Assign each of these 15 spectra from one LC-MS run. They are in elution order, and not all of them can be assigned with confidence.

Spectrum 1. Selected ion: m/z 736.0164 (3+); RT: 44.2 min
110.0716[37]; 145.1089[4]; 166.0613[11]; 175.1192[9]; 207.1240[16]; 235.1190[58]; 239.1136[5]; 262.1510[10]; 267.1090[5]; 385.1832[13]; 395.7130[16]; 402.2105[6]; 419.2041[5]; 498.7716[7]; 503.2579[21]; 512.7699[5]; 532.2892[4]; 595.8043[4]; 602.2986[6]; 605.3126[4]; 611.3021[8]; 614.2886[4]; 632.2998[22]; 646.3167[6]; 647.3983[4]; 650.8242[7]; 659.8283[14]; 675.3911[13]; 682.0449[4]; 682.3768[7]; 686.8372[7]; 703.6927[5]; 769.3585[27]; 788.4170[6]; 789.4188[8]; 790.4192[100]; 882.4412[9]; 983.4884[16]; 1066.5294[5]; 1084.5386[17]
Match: [iTRAQ4plex]-K[iTRAQ4plex]EEDPHTTLHETAS[Phospho]SR (0.85); [iTRAQ4plex]-K[iTRAQ4plex]EEDPHTTLHET[Phospho]ASSR (0.05); [iTRAQ4plex]-K[iTRAQ4plex]EEDPHTTLHETASS[Phospho]R (0.05)
Intensity explained: 81% | Neutral mass: 2205.027 Da
Fragment annotation (top candidate):
790.4192 → b(4)
235.1190 → internal PH
110.0716 → immonium H
769.3585 → y(7)-H3PO4
632.2998 → y(6)-H3PO4
503.2579 → y(5)-H3PO4
1084.5386 → y(10)-H3PO4
207.1240 → internal PH-CO
395.7130 → b(4)^2+
983.4884 → y(9)-H3PO4
659.8283 → y(12)-H3PO4^2+
385.1832 → y(7)-H3PO4^2+
675.3911 → b(3)
262.1510 → y(2)
175.1192 → y(1)
882.4412 → y(8)-H3PO4
611.3021 → y(11)-H3PO4^2+
402.2105 → y(4)-H3PO4
512.7699 → b(6)^2+
239.1136 → internal HT
267.1090 → internal HE
145.1089 → tag ion
647.3983 → a(3)

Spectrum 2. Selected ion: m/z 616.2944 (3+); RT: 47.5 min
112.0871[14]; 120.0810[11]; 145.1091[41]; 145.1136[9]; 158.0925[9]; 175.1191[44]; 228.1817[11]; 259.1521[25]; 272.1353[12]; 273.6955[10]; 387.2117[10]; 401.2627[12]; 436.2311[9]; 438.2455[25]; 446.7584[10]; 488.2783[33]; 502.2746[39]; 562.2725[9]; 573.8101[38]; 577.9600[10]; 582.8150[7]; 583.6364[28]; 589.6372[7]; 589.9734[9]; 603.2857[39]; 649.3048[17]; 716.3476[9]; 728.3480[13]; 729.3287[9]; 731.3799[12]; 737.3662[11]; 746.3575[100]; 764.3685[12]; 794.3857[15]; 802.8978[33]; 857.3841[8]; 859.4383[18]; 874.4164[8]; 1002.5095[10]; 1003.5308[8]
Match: [iTRAQ4plex]-NQTDK[iTRAQ4plex]QPSGS[Phospho]FNR (0.85); [iTRAQ4plex]-NQTDK[iTRAQ4plex]QPS[Phospho]GSFNR (0.10)
Intensity explained: 65% | Protein: Leiomodin-1 (Lmod1, Q8BVA4) | Neutral mass: 1845.861 Da
Fragment annotation (top candidate):
746.3575 → y(7)-H3PO4
175.1191 → y(1)
145.1091 → tag ion
603.2857 → b(4)
502.2746 → b(6)^2+
573.8101 → y(9)-H3PO4^2+
583.6364 → precursor-H3PO4^3+
259.1521 → b(1)
438.2455 → b(5)^2+
649.3048 → y(6)-H3PO4
112.0871 → immonium R-NH3
272.1353 → y(2)-NH3
401.2627 → internal K[iTRAQ4plex]Q
120.0810 → immonium F
387.2117 → b(2)
158.0925 → y(1)-NH3
436.2311 → y(3)
562.2725 → y(5)-H3PO4
874.4164 → y(8)-H3PO4

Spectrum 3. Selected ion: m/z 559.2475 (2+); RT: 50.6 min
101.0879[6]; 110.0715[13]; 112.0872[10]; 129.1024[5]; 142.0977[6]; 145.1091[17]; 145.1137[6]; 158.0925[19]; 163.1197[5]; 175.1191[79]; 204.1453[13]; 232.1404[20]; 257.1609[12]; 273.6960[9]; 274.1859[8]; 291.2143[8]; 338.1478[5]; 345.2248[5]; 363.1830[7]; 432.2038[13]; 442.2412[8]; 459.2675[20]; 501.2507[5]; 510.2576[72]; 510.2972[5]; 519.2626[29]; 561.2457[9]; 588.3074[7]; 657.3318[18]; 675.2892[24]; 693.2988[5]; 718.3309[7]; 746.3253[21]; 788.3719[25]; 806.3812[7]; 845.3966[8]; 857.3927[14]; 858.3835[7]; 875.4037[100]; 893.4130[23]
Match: [iTRAQ4plex]-SMS[Phospho]ENAVR (0.99)
Intensity explained: 61% | Protein: Mitochondrial fission factor (Mff, Q6PCP5) | Neutral mass: 1116.480 Da
Fragment annotation:
175.1191 → y(1)
510.2576 → precursor-H3PO4^2+
788.3719 → y(7)-H3PO4
675.2892 → b(5)-H3PO4
746.3253 → b(6)-H3PO4
232.1404 → b(1)
459.2675 → y(4)
158.0925 → y(1)-NH3
657.3318 → y(6)-H3PO4
145.1091 → tag ion
432.2038 → b(3)-H3PO4
204.1453 → a(1)
257.1609 → y(2)-NH3
112.0872 → immonium R-NH3
561.2457 → b(4)-H3PO4
845.3966 → b(7)-H3PO4
274.1859 → y(2)
442.2412 → y(4)-NH3
363.1830 → b(2)
588.3074 → y(5)
345.2248 → y(3)

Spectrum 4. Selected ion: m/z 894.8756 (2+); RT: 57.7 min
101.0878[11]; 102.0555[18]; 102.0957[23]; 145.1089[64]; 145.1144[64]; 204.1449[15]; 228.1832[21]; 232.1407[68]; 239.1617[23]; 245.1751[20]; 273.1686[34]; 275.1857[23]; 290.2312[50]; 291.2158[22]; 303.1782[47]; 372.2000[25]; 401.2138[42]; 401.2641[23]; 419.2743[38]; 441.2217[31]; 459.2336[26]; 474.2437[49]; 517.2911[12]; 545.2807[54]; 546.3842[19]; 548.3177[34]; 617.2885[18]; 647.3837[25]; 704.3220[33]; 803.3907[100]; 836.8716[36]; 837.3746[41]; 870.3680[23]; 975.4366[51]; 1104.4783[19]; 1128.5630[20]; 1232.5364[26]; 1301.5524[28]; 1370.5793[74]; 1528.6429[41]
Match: [iTRAQ4plex]-SASS[Phospho]GAEGDVSSEREP (0.60); [iTRAQ4plex]-SAS[Phospho]SGAEGDVSSEREP (0.40)
Protein: D-aminoacyl-tRNA deacylase 1 (Dtd1, Q9DD18) | Neutral mass: 1787.737 Da
Fragment annotation (top candidate):
803.3907 → y(7)
232.1407 → b(1)
145.1089 → tag ion
975.4366 → y(9)
303.1782 → b(2)
401.2138 → y(3)
704.3220 → y(6)
1301.5524 → y(13)-H3PO4
459.2336 → b(4)-H3PO4
1232.5364 → y(12)
372.2000 → b(3)-H2O
275.1857 → a(2)
1104.4783 → y(10)
617.2885 → y(5)
102.0555 → immonium E
204.1449 → a(1)

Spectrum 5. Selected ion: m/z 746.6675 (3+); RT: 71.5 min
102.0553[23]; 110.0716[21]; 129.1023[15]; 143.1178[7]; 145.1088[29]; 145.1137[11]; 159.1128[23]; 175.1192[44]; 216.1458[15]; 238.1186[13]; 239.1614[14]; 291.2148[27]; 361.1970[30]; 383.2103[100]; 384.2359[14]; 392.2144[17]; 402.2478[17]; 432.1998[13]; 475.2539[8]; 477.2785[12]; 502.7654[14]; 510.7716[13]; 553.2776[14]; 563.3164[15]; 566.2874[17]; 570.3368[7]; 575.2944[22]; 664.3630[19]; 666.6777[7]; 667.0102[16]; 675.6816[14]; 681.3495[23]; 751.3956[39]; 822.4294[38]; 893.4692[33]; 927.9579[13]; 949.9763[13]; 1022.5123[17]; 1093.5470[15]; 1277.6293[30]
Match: [iTRAQ4plex]-GTS[Phospho]RPGT[Phospho]PSAEAASTSSTLR (0.55); [iTRAQ4plex]-GT[Phospho]SRPGT[Phospho]PSAEAASTSSTLR (0.25); [iTRAQ4plex]-GT[Phospho]S[Phospho]RPGTPSAEAASTSSTLR (0.05)
Protein: General transcription factor IIF subunit 1 (Gtf2f1, Q3THK3) | Neutral mass: 2236.981 Da
Fragment annotation (top candidate):
175.1192 → y(1)
751.3956 → y(7)
822.4294 → y(8)
893.4692 → y(9)
1277.6293 → y(13)
145.1088 → tag ion
102.0553 → immonium E
664.3630 → y(6)
1022.5123 → y(10)
563.3164 → y(5)
1093.5470 → y(11)
432.1998 → b(7)-H3PO4^2+

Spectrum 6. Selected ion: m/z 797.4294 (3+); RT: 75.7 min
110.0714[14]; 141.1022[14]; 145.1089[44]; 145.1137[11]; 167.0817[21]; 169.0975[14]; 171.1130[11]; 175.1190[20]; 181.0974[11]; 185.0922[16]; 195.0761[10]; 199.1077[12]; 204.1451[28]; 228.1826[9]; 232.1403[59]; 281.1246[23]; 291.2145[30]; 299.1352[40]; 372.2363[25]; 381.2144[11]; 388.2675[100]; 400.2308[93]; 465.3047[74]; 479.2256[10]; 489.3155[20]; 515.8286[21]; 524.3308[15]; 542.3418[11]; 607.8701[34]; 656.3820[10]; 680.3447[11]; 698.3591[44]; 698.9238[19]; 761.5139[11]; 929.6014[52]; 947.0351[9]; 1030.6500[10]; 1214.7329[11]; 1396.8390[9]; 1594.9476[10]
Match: [iTRAQ4plex]-SPAPSNPTLS[Phospho]PSTPAK[iTRAQ4plex]TPK[iTRAQ4plex] (0.98)
Intensity explained: 89% | Protein: Myb-binding protein 1A (Mybbp1a, Q7TPV4) | Neutral mass: 2389.266 Da
Fragment annotation:
388.2675 → y(2)
400.2308 → b(3)
465.3047 → y(6)^2+
232.1403 → b(1)
929.6014 → y(6)
145.1089 → tag ion
698.3591 → b(6)
299.1352 → internal PSN
607.8701 → y(9)^2+
291.2145 → y(1)
204.1451 → a(1)
372.2363 → a(3)
281.1246 → internal PSN-H2O
167.0817 → internal PS-H2O
515.8286 → y(7)^2+
489.3155 → y(3)
698.9238 → y(11)-H3PO4^2+
185.0922 → internal PS
141.1022 → internal PA-CO
169.0975 → internal PA
199.1077 → internal PT
171.1130 → internal PT-CO
542.3418 → internal TPAK[iTRAQ4plex]
1214.7329 → y(9)
680.3447 → b(6)-H2O
181.0974 → internal PT-H2O
761.5139 → y(4)
1594.9476 → y(13)-H3PO4
1030.6500 → y(7)
1396.8390 → y(11)-H3PO4
947.0351 → y(16)-H3PO4^2+

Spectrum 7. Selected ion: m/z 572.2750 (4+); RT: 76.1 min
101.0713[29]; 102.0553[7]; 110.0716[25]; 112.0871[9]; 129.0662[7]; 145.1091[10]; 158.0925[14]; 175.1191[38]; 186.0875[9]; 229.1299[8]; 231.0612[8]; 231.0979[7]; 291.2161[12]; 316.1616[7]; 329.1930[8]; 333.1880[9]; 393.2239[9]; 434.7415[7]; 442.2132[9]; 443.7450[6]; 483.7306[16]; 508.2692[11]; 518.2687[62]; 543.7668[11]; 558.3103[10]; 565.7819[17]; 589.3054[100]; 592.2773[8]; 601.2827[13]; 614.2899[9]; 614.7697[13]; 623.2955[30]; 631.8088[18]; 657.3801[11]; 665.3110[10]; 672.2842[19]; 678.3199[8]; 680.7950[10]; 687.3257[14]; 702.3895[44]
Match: [iTRAQ4plex]-S[Phospho]RTSVQTEDDQLIAGQSAR (0.40); [iTRAQ4plex]-SRTS[Phospho]VQTEDDQLIAGQSAR (0.35); [iTRAQ4plex]-SRT[Phospho]SVQTEDDQLIAGQSAR (0.20)
Neutral mass: 2285.071 Da
Fragment annotation (top candidate):
589.3054 → y(6)
518.2687 → y(5)
702.3895 → y(7)
175.1191 → y(1)
623.2955 → b(10)-H3PO4^2+
101.0713 → immonium Q
672.2842 → b(10)^2+
565.7819 → b(9)-H3PO4^2+
483.7306 → b(7)-H2O^2+
158.0925 → y(1)-NH3
687.3257 → b(11)-H3PO4^2+
614.7697 → b(9)^2+
657.3801 → b(5)-H3PO4
508.2692 → b(8)-H3PO4^2+
558.3103 → b(4)-H3PO4
145.1091 → tag ion
186.0875 → internal GQ
442.2132 → b(6)^2+
112.0871 → immonium R-NH3
393.2239 → b(6)-H3PO4^2+
333.1880 → y(3)
329.1930 → b(5)-H3PO4^2+
229.1299 → y(2)-NH3
231.0612 → internal DD
129.0662 → internal AG
316.1616 → y(3)-NH3
102.0553 → immonium E
231.0979 → internal TE
443.7450 → b(7)-H3PO4^2+

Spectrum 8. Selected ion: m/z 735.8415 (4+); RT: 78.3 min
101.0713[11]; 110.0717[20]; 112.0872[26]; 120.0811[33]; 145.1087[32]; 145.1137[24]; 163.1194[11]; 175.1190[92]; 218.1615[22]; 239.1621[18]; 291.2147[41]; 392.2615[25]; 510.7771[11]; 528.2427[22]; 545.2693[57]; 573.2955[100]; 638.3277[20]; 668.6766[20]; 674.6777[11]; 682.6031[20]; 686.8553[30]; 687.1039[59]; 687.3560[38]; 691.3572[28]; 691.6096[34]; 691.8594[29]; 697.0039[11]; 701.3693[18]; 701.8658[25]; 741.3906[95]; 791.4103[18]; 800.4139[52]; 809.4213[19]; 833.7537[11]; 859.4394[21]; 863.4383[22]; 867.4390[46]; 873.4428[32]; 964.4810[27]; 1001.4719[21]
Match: [iTRAQ4plex]-TGTFSPQRGS[Phospho]PTPSPRPGS[Phospho]PVPGSER (0.85)
Intensity explained: 56% | Protein: GAS2-like protein 1 (Gas2l1, Q8JZP9) | Neutral mass: 2939.337 Da
Fragment annotation:
573.2955 → b(10)-H3PO4^2+
741.3906 → y(7)
175.1190 → y(1)
545.2693 → y(5)
800.4139 → y(16)-H3PO4^2+
867.4390 → y(9)-H3PO4
120.0811 → immonium F
145.1087 → tag ion
964.4810 → y(10)-H3PO4
112.0872 → immonium R-NH3
701.8658 → y(14)-H3PO4^2+ isotope
218.1615 → a(1)
528.2427 → y(5)-NH3
863.4383 → b(7)
638.3277 → b(5)
701.3693 → y(14)-H3PO4^2+
101.0713 → immonium Q

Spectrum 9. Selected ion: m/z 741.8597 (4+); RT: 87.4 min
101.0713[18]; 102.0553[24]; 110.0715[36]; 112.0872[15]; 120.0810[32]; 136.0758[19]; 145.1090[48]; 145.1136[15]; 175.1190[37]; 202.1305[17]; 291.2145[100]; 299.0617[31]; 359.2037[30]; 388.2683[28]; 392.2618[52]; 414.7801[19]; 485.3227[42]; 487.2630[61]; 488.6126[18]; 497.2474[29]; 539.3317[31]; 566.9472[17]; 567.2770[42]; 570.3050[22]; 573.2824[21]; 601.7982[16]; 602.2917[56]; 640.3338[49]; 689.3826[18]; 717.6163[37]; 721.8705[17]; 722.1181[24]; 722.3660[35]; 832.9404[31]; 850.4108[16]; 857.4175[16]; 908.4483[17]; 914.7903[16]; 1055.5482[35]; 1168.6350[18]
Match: [iTRAQ4plex]-GLGDQS[Phospho]SSRTSPGRADLPGSSSTFTK[iTRAQ4plex] (0.35); [iTRAQ4plex]-GLGDQSSSRTS[Phospho]PGRADLPGSSSTFTK[iTRAQ4plex] (0.35); [iTRAQ4plex]-GLGDQSS[Phospho]SRTSPGRADLPGSSSTFTK[iTRAQ4plex] (0.10); [iTRAQ4plex]-GLGDQSSS[Phospho]RTSPGRADLPGSSSTFTK[iTRAQ4plex] (0.05)
Protein: Sorbin and SH3 domain-containing protein 2 (Sorbs2, Q3UTJ2) | Neutral mass: 2963.410 Da
Fragment annotation (top candidate):
291.2145 → y(1)
487.2630 → b(4)
392.2618 → y(2)
145.1090 → tag ion
1055.5482 → y(9)
120.0810 → immonium F
539.3317 → y(3)
832.9404 → y(15)^2+
497.2474 → internal PGRAD
101.0713 → immonium Q
1168.6350 → y(10)
202.1305 → b(1)
601.7982 → b(11)-H3PO4^2+
112.0872 → immonium R-NH3

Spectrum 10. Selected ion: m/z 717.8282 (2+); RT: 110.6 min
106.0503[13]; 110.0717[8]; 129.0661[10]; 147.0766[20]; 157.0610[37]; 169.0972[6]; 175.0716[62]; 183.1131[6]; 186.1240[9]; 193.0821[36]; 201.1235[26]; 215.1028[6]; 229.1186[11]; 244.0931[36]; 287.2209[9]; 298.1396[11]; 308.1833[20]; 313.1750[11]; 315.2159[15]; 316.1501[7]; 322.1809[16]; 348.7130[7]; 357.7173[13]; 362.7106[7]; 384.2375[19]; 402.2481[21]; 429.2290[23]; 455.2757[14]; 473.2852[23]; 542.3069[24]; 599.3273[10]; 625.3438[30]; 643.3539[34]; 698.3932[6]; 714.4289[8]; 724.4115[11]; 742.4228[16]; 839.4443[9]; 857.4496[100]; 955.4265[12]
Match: [iTRAQ4plex]-GLSAS[Phospho]TVDLSSSS (0.85); [iTRAQ4plex]-GLSAST[Phospho]VDLSSSS (0.10)
Intensity explained: 61% | Protein: Kinesin light chain 4 (Klc4, Q9DBS5) | Neutral mass: 1433.642 Da
Fragment annotation (top candidate):
857.4496 → b(8)-H3PO4
175.0716 → y(2)-H2O
193.0821 → y(2)
643.3539 → b(6)-H3PO4
201.1235 → internal LS
542.3069 → b(5)-H3PO4
473.2852 → b(4)
402.2481 → b(3)
384.2375 → b(3)-H2O
742.4228 → b(7)-H3PO4
315.2159 → b(2)
455.2757 → b(4)-H2O
106.0503 → y(1)
955.4265 → b(8)
229.1186 → internal DL
298.1396 → internal TVD-H2O
287.2209 → a(2)
316.1501 → internal TVD
183.1131 → internal LS-H2O
215.1028 → internal VD

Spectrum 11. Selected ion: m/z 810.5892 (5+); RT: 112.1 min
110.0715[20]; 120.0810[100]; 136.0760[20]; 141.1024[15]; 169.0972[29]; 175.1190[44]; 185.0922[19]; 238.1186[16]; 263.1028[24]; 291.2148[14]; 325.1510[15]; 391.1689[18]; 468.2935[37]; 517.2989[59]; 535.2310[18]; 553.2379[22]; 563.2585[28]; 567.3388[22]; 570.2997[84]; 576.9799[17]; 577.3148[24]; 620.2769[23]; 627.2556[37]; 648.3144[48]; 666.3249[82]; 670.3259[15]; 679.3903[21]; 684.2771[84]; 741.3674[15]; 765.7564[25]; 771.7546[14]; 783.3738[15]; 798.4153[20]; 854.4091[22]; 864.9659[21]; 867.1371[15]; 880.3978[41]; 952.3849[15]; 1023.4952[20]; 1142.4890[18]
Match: [iTRAQ4plex]-GM[Oxidation]YDGPVFDLTTT[Phospho]PK[iTRAQ4plex]GGTPAGSTRGS[Phospho]PTRPNPPVR (0.30); [iTRAQ4plex]-GM[Oxidation]YDGPVFDLTTTPK[iTRAQ4plex]GGT[Phospho]PAGSTRGS[Phospho]PTRPNPPVR (0.25); [iTRAQ4plex]-GM[Oxidation]YDGPVFDLT[Phospho]TTPK[iTRAQ4plex]GGTPAGSTRGS[Phospho]PTRPNPPVR (0.05); [iTRAQ4plex]-GM[Oxidation]YDGPVFDLTT[Phospho]TPK[iTRAQ4plex]GGTPAGSTRGS[Phospho]PTRPNPPVR (0.05)
Neutral mass: 4047.910 Da
Fragment annotation (top candidate):
120.0810 → immonium F
570.2997 → internal PAGSTR
684.2771 → b(5)
517.2989 → y(9)^2+
175.1190 → y(1)
880.3978 → b(7)
468.2935 → y(4)
627.2556 → b(4)
169.0972 → internal PA
563.2585 → b(4)-CH4SO
263.1028 → internal FD
620.2769 → b(5)-CH4SO
679.3903 → y(6)
864.9659 → y(17)-H3PO4^2+
136.0760 → immonium Y
1142.4890 → b(9)
141.1024 → internal PA-CO

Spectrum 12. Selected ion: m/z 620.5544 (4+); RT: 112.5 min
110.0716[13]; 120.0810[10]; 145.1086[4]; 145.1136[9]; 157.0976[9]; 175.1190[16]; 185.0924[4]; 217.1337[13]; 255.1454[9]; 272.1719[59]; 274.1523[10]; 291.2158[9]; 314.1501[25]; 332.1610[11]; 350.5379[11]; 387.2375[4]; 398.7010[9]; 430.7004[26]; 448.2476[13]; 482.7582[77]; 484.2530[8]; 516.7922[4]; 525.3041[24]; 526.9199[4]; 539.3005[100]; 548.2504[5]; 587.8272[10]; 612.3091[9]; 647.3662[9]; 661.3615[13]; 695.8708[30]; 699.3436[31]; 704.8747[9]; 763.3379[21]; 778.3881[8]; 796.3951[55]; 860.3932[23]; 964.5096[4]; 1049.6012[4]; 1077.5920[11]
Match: [iTRAQ4plex]-ELTNRHS[Phospho]LPFSLPSQM[Oxidation]EPR (0.95)
Intensity explained: 83% | Protein: E3 ubiquitin-protein ligase CBL (Cbl, P22682) | Neutral mass: 2478.188 Da
Fragment annotation:
539.3005 → b(8)-H3PO4^2+
482.7582 → b(7)-H3PO4^2+
272.1719 → y(2)
796.3951 → y(7)-CH4SO
699.3436 → y(6)-CH4SO
430.7004 → y(7)^2+
314.1501 → internal PFS-H2O
860.3932 → y(7)
763.3379 → y(6)
175.1190 → y(1)
448.2476 → b(6)^2+
661.3615 → b(10)-H3PO4^2+
110.0716 → immonium H
1077.5920 → b(8)-H3PO4
332.1610 → internal PFS
274.1523 → b(1)
120.0810 → immonium F
587.8272 → b(9)-H3PO4^2+
398.7010 → y(7)-CH4SO^2+
612.3091 → y(5)-CH4SO
157.0976 → internal PS-CO
255.1454 → y(2)-NH3
704.8747 → b(11)-H3PO4^2+
484.2530 → y(4)-CH4SO
548.2504 → y(4)
185.0924 → internal PS
387.2375 → b(2)
145.1086 → tag ion
964.5096 → b(7)-H3PO4

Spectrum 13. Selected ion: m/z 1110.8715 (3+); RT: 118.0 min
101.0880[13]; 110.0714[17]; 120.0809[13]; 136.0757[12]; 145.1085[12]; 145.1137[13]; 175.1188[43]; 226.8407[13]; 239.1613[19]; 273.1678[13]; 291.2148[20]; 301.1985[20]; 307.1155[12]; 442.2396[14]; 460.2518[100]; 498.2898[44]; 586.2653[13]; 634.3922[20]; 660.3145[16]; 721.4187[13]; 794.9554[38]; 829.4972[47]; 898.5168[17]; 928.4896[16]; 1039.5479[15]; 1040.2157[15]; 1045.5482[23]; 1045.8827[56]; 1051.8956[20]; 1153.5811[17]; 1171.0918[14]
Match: [iTRAQ4plex]-QRS[Phospho]PLSDYMNLDFSSPK[iTRAQ4plex]S[Phospho]PK[iTRAQ4plex]PSTR (0.50); [iTRAQ4plex]-QRSPLSDY[Phospho]MNLDFSSPK[iTRAQ4plex]S[Phospho]PK[iTRAQ4plex]PSTR (0.20); [iTRAQ4plex]-QRS[Phospho]PLSDYMNLDFSS[Phospho]PK[iTRAQ4plex]SPK[iTRAQ4plex]PSTR (0.05)
Neutral mass: 3329.593 Da
Fragment annotation (top candidate):
460.2518 → y(4)
829.4972 → y(6)
498.2898 → b(3)-H3PO4
175.1188 → y(1)
794.9554 → y(12)-H3PO4^2+
634.3922 → y(9)-H3PO4^2+
898.5168 → y(7)-H3PO4
442.2396 → y(4)-H2O
273.1678 → b(1)
120.0809 → immonium F
586.2653 → b(8)^2+
721.4187 → y(11)-H3PO4^2+
145.1085 → tag ion
136.0757 → immonium Y

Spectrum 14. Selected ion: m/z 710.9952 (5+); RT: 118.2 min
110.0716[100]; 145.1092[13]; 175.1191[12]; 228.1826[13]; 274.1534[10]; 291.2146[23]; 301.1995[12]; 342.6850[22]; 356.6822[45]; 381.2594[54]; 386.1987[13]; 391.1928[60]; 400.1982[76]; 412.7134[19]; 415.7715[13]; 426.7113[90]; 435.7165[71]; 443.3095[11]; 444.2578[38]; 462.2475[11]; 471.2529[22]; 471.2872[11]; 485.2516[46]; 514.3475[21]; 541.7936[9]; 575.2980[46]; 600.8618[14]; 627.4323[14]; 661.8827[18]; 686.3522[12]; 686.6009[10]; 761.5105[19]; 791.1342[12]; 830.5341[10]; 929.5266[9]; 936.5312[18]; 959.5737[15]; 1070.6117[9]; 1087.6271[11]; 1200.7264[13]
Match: [iTRAQ4plex]-AVEMHSAVIAAVK[iTRAQ4plex]PLSSSSVLQES[Phospho]PTK[iTRAQ4plex]K[iTRAQ4plex] (0.99)
Intensity explained: 77% | Protein: Zinc finger CCCH domain-containing protein 11A (Zc3h11a, Q6NZF1) | Neutral mass: 3549.940 Da
Fragment annotation:
110.0716 → immonium H
426.7113 → b(7)-H2O^2+
400.1982 → b(6)^2+
435.7165 → b(7)^2+
391.1928 → b(6)-H2O^2+
381.2594 → y(4)^2+
575.2980 → b(4)
485.2516 → b(8)^2+
356.6822 → b(5)^2+
444.2578 → b(3)
291.2146 → y(1)
514.3475 → internal AAVK[iTRAQ4plex]
761.5105 → y(4)
959.5737 → y(6)-H3PO4
600.8618 → y(8)-H3PO4^2+
145.1092 → tag ion
415.7715 → y(5)-H3PO4^2+
1200.7264 → y(8)-H3PO4
1087.6271 → y(7)-H3PO4
443.3095 → internal AVK[iTRAQ4plex]
830.5341 → y(5)-H3PO4
929.5266 → y(15)-H3PO4^2+
541.7936 → b(9)^2+

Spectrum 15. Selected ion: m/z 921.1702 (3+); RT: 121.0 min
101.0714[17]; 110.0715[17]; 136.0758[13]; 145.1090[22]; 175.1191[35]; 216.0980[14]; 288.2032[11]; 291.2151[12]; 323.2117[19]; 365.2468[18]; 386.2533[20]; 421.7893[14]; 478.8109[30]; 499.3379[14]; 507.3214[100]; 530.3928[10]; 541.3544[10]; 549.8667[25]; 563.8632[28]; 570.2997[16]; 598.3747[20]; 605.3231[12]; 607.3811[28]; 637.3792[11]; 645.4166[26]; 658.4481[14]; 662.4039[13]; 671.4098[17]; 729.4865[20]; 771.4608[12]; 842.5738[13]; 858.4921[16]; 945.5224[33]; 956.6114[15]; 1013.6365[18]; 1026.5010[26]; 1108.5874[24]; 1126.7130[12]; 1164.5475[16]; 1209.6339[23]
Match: [iTRAQ4plex]-LK[iTRAQ4plex]QALNGLSQLTYSSGS[Phospho]PTK[iTRAQ4plex]R (0.98)
Intensity explained: 78% | Protein: Uveal autoantigen with coiled-coil domains and ankyrin repeats (Uaca, Q8CGB3) | Neutral mass: 2760.489 Da
Fragment annotation:
507.3214 → b(7)^2+
175.1191 → y(1)
945.5224 → y(8)-H3PO4
478.8109 → b(6)^2+
607.3811 → b(9)^2+
563.8632 → b(8)^2+
645.4166 → y(4)
1108.5874 → y(9)-H3PO4
1209.6339 → y(10)-H3PO4
145.1090 → tag ion
729.4865 → b(4)
598.3747 → b(9)-H2O^2+
323.2117 → y(4)^2+
365.2468 → b(4)^2+
1013.6365 → b(7)
671.4098 → b(10)^2+
101.0714 → immonium Q
858.4921 → y(7)-H3PO4
956.6114 → b(6)
216.0980 → internal SQ
421.7893 → b(5)^2+
658.4481 → b(3)
662.4039 → b(10)-H2O^2+
842.5738 → b(5)
136.0758 → immonium Y
771.4608 → y(6)-H3PO4
1126.7130 → b(8)
605.3231 → y(10)-H3PO4^2+
530.3928 → b(2)

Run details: Source organism: Mus musculus. The sample: material: primary astrocytes; extract: singly phosphorylated peptides; fraction: 2. Peptides were produced with trypsin as the protease. Instrument used: Q Exactive.